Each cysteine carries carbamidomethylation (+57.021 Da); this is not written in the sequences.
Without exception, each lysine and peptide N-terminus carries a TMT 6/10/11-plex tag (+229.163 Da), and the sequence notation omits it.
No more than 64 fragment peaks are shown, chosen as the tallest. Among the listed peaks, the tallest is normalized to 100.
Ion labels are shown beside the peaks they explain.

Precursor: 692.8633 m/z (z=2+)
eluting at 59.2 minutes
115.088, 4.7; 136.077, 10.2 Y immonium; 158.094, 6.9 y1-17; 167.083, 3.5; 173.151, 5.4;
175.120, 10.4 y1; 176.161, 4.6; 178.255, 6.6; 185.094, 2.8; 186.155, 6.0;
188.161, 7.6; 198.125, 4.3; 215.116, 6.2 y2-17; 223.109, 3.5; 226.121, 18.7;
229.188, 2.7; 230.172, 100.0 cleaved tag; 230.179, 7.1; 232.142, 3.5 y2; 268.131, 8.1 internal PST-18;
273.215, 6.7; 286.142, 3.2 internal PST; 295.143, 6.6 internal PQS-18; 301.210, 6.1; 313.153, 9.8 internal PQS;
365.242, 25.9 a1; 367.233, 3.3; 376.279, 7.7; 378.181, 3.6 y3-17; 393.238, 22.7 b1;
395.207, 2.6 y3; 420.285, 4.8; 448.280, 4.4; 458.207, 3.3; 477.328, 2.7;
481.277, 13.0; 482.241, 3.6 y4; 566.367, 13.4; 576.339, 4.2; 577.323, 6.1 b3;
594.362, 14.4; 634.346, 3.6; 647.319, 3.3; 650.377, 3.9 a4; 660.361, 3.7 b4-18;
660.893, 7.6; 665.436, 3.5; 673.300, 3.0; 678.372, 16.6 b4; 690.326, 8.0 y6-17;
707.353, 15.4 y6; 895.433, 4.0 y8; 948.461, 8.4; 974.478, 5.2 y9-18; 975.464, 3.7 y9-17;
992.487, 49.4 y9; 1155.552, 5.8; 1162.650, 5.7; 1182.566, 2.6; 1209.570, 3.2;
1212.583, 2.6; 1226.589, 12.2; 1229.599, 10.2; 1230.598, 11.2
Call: YPSTPQSYGR (confidence 99%)
PTMs: only the fixed ones; Elemental formula: C59[13C]4H94N15[15N]O19; Monoisotopic mass: 1383.6986 Da; Precursor error: +9.7 ppm; Bonds covered: 8 of 9; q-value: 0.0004; Protein: Uncharacterized protein (Dhaf_2898, B8FYJ8); Residues: 89-98; Taxon: Desulfitobacterium hafniense; Precursor neutral mass: 1383.712 Da; Order taken from the database: P5-Q6

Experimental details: Origin (species): Desulfitobacterium hafniense DCB-2. The sample: strain: DCB-2; material: cells; extract: OFF-Gel peptide fraction; fraction: 12. The peptides result from digestion with trypsin. Instrument and fragmentation method: Orbitrap Fusion Lumos, HCD.